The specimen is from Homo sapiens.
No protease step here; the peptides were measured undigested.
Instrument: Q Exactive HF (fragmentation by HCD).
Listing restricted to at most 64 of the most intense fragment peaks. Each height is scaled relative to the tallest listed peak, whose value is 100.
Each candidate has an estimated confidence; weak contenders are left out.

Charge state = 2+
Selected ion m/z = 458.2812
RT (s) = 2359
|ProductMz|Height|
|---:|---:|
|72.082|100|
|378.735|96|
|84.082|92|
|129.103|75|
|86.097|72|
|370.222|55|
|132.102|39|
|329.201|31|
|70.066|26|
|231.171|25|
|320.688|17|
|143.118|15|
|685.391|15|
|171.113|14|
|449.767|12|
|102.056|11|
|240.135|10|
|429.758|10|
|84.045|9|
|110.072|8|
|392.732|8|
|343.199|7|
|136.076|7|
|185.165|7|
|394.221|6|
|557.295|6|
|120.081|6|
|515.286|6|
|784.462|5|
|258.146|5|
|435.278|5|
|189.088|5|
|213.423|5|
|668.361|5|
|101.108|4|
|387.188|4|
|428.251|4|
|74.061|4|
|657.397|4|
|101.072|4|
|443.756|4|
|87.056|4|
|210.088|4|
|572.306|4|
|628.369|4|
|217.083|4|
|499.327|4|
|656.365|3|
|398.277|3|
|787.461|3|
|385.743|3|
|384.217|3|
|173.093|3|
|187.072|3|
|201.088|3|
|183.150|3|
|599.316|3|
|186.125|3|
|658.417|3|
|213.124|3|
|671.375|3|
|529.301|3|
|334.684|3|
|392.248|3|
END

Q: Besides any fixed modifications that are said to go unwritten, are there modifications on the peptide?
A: None.

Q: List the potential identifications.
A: KEEKGIVL
Match confidence: 0.99
Also possible: none

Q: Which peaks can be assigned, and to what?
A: immonium V 72.082 | immonium E-18 84.045 | immonium K-17 84.082 | immonium L/I 86.097 | a1 101.108 | immonium E 102.056 | y1 132.102 | y2 231.171 | b2-18 240.135 | b2 258.146 | b6-17^2 334.684 | b6^2 343.199 | b7-17^2 384.217 | b3 387.188 | b7^2 392.732 | int(KGIV) 398.277 | int(EKGI) 428.251 | prec-17^2 449.767 | b4 515.286 | b5 572.306 | a6 657.397 | y6 658.417 | b6-17 668.361 | b6 685.391 | b7 784.462 | y7 787.461

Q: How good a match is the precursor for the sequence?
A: The calculated m/z equals 458.2791; accordingly, the error equals +4.5 ppm.

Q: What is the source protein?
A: ATP synthase mitochondrial F1 complex assembly factor 1 (ATPAF1, Q5TC12), residues 247 to 254.

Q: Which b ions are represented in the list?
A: b2, b3, b4, b5, b6 and b7.

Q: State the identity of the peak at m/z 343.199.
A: The ion observed at m/z 343.199 is b6^2. It represents the first 6 residues (KEEKGI), charge 2+.